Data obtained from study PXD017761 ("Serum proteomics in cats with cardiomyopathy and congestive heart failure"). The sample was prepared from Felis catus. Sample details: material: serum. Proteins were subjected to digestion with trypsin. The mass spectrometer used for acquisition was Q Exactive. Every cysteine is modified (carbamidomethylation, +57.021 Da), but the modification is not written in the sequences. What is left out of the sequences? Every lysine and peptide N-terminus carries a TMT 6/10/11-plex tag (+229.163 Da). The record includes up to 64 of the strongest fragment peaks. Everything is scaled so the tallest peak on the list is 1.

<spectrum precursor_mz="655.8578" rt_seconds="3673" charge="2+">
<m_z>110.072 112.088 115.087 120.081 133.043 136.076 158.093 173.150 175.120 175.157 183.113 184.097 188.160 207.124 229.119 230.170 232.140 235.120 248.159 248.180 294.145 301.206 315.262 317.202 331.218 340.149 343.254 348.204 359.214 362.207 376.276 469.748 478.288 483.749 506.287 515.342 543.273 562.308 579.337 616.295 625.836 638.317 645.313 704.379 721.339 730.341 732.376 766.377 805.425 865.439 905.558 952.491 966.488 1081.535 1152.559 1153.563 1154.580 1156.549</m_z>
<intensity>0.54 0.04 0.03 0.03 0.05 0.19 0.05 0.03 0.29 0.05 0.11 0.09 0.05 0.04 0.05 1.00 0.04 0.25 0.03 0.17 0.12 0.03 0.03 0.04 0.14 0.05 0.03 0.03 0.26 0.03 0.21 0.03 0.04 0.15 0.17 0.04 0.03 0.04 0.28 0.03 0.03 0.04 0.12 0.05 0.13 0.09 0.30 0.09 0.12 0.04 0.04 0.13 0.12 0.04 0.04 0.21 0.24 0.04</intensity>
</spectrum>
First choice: EFPEPHLGR
Assignment confidence: firm
PTMs: only the fixed ones | Molecular formula: C57[13C]4H92N15[15N]O16 | Intensity explained: 56% | Stretches of unproven order: P3-E4, P5-H6
Annotated peaks: 175.12: y1, 232.14: y2, 579.34: y5, 805.43: y7, 952.49: y8, 359.21: b1, 506.29: b2, 732.38: b4, 966.49: b6, 483.75: b6 2+, 158.09: y1-NH3, 562.31: y5-NH3, 331.22: a1, 478.29: a2, 704.38: a4, 348.20: int(PHL), 110.07: imm(H), 112.09: imm(R-NH3), 120.08: imm(F), 230.17: intact tag